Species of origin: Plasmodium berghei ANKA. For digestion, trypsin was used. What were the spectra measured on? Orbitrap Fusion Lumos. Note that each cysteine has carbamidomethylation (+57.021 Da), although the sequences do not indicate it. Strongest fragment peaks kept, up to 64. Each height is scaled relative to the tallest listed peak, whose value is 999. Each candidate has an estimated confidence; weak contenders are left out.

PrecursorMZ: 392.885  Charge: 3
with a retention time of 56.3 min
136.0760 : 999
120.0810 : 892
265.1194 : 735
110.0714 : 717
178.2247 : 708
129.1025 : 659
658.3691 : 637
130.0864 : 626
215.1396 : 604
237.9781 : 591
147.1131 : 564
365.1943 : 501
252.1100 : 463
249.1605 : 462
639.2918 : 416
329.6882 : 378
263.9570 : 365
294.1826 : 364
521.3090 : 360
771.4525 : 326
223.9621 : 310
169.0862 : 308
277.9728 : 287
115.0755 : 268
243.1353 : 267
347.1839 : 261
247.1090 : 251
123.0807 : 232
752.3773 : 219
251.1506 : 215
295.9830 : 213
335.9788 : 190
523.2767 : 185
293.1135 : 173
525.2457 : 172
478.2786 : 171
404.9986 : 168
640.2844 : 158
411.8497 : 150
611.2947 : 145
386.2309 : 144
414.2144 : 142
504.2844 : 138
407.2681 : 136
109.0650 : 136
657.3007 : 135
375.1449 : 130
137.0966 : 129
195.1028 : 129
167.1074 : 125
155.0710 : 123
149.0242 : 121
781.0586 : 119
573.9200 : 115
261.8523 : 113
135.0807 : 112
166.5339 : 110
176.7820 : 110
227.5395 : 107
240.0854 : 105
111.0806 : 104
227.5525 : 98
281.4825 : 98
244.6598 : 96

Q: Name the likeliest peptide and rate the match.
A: LEYLHNLFK [99%]

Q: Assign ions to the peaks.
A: Y immonium = 136.0760, F immonium = 120.0810, EY-28 internal = 265.1194, H immonium = 110.0714, y1-18 = 129.1025, y5 = 658.3691, y1-17 = 130.0864, a2 = 215.1396, y1 = 147.1131, LHN internal = 365.1943, HN internal = 252.1100, y5^2 = 329.6882, y2 = 294.1826, y4 = 521.3090, y6 = 771.4525, b2 = 243.1353, b6-18 = 752.3773, LH internal = 251.1506, y8-18^2 = 523.2767, EY internal = 293.1135, LHNL internal = 478.2786, y6^2 = 386.2309, YLH internal = 414.2144, y4-17 = 504.2844, y3 = 407.2681

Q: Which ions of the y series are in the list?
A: y1, y2, y3, y4, y5 and y6.